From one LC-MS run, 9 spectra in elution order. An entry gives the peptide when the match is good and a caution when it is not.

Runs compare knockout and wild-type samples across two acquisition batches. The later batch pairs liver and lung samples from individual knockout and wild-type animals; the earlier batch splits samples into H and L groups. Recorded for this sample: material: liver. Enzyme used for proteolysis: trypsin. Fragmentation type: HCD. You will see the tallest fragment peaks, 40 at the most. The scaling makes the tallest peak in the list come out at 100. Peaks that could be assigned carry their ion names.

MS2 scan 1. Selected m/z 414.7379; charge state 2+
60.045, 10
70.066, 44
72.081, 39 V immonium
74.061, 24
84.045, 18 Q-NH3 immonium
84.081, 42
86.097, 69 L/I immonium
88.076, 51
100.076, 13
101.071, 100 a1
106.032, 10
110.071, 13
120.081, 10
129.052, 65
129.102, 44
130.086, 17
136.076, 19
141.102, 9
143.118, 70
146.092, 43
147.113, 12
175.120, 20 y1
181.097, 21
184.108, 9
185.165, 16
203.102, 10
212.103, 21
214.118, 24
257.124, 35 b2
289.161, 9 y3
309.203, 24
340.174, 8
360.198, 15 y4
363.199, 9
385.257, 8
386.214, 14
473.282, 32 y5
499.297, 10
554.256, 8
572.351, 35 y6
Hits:
1. [+57.0215]-AQVLAGGR (confidence 0.70)
2. anything else (confidence 0.30)

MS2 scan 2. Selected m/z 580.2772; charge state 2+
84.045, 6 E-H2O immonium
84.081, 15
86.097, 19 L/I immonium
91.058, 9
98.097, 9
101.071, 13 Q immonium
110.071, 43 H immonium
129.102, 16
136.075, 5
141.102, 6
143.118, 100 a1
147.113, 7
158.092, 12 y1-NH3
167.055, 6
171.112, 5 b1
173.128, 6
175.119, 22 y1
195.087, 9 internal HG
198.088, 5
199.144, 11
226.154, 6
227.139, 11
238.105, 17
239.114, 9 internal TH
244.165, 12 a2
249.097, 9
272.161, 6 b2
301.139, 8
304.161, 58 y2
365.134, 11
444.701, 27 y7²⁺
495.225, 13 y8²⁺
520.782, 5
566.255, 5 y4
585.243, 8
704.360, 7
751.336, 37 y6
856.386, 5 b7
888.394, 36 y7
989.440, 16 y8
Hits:
1. [+57.0215]-ITHGQFDER (confidence 0.85)
2. anything else (confidence 0.15)
Modified residues: carbamidomethylation on the N-terminus; Calculated monoisotopic mass: 1158.5418 Da

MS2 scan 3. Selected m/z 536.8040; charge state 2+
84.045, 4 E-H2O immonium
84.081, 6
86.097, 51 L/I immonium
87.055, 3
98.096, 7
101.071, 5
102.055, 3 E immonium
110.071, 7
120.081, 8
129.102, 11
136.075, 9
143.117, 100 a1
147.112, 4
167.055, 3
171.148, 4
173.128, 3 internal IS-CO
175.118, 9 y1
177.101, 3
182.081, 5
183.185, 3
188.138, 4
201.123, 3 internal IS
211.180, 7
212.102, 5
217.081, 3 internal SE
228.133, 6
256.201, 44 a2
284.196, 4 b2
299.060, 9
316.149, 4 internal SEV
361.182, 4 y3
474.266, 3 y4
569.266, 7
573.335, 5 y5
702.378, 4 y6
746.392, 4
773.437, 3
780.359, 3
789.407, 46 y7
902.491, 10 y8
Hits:
1. [+57.0215]-LISEVIGER (confidence 0.85)
2. anything else (confidence 0.15)
Modified residues: carbamidomethylation on the N-terminus; Calculated monoisotopic mass: 1071.5924 Da

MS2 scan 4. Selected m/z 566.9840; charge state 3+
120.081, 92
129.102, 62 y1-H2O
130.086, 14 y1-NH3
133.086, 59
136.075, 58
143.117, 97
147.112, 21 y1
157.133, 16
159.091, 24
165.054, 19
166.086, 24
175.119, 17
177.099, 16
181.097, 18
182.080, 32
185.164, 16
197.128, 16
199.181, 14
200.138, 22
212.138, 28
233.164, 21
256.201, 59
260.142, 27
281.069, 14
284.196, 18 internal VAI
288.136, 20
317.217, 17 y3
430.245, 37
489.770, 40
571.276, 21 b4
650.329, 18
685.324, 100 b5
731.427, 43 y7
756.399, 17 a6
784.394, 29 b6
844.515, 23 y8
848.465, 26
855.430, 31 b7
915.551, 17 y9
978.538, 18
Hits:
1. [+57.0215]-REVENVAITALEGLK (confidence 0.60)
2. RE[+57.0215]VENVAITALEGLK (confidence 0.05)
3. REVE[+57.0215]NVAITALEGLK (confidence 0.05)
4. anything else (confidence 0.30)
The doubt is over which residue is modified.

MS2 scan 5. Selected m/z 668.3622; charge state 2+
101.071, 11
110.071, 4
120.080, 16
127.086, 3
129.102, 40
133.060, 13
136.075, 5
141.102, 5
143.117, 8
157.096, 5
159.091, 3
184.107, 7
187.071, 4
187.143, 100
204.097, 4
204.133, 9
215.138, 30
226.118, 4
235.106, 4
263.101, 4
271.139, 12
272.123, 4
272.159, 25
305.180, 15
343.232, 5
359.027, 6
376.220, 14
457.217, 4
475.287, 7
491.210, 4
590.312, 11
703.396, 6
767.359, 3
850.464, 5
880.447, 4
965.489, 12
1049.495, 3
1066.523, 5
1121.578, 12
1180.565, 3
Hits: unidentified

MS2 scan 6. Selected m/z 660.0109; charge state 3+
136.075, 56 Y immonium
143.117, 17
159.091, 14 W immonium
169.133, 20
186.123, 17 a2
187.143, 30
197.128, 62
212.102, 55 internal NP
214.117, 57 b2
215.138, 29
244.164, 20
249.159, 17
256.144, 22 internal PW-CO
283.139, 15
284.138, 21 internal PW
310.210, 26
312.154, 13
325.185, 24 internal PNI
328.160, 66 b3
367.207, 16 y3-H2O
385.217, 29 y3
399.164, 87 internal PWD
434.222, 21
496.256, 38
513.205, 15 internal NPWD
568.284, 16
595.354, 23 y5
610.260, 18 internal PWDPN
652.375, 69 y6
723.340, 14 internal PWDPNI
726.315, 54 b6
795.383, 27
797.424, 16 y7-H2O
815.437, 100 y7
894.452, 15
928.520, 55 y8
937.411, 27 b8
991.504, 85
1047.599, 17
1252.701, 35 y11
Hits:
1. [+57.0215]-VGNPWDPNILYGPLHTK (confidence 0.75)
2. anything else (confidence 0.25)

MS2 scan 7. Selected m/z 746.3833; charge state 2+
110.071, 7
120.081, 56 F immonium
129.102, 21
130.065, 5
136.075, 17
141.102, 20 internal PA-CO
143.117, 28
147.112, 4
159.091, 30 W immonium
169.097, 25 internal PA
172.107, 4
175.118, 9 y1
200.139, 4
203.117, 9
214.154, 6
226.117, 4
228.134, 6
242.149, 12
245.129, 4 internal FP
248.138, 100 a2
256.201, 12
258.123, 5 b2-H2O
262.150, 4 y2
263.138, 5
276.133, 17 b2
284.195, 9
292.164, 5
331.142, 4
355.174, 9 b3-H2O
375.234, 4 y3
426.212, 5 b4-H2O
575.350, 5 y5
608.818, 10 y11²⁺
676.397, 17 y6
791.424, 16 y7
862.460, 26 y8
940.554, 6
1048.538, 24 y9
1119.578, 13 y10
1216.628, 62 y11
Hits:
1. [+57.0215]-AFPAWADTSILSR (confidence 0.50)
2. anything else (confidence 0.50)

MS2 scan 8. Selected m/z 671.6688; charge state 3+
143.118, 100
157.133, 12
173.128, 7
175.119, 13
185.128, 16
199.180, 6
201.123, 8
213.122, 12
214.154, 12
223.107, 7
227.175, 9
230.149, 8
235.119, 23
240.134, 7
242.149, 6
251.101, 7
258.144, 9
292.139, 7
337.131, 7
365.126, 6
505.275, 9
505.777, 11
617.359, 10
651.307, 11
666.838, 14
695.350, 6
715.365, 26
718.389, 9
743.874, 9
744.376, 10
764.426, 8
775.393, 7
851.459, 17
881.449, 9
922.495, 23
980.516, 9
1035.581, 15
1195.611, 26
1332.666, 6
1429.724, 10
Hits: no reliable match

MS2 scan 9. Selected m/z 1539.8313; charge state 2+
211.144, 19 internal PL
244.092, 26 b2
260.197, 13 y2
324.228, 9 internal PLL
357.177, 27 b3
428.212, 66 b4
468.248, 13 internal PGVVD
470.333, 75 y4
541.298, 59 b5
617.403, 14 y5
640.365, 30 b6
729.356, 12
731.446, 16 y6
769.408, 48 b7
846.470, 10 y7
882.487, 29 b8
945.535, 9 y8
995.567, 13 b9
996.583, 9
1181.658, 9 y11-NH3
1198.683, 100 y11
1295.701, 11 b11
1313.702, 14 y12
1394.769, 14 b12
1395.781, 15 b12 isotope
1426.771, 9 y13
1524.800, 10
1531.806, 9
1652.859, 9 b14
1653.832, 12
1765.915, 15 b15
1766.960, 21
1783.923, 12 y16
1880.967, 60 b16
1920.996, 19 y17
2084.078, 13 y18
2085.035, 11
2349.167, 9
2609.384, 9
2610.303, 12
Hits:
1. [+57.0215]-ADIALVELLYHVEELDPGVVDNFPLLK (confidence 0.75)
2. anything else (confidence 0.25)